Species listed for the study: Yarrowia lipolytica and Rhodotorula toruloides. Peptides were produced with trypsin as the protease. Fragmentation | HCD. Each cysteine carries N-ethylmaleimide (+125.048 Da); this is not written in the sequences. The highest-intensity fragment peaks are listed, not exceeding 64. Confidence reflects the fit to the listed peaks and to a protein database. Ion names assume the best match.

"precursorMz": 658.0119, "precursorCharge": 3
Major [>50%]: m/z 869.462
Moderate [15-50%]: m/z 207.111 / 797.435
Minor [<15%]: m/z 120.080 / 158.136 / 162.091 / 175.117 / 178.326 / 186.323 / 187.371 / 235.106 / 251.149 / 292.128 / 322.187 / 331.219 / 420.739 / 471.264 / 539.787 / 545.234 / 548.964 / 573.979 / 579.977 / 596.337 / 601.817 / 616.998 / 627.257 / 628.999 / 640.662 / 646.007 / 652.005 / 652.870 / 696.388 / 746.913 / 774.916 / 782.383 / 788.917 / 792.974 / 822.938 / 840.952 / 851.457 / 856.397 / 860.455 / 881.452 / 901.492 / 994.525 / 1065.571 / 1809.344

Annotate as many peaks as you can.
[(175.12, "y1"), (331.22, "y2"), (420.74, "y7++"), (471.26, "y8++"), (539.79, "y9++"), (596.34, "y10++"), (652.87, "y11++"), (696.39, "y12++"), (746.91, "y13++"), (797.44, "y14++"), (840.95, "y15++"), (869.46, "y16++"), (579.98, "y16+++"), (629.00, "y17+++"), (235.11, "b2"), (292.13, "b3"), (788.92, "y14-NH3++"), (860.46, "y16-H2O++"), (207.11, "a2"), (652.01, "parent-H2O+++"), (251.15, "int. LH"), (120.08, "imm. F")]

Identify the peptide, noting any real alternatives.
SFGSTTSLLHTPSPLDRR 99%